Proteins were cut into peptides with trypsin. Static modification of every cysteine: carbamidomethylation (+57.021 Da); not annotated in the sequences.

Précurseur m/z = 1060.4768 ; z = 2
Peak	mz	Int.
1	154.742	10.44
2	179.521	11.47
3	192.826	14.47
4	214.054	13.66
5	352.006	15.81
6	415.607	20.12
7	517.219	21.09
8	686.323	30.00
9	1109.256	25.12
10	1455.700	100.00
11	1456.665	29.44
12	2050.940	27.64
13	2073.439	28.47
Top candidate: YNSYHPGTLSAQDYAYNR
Conf.: 0.60
Assigned peaks: 686.323 y5, 1455.700 y13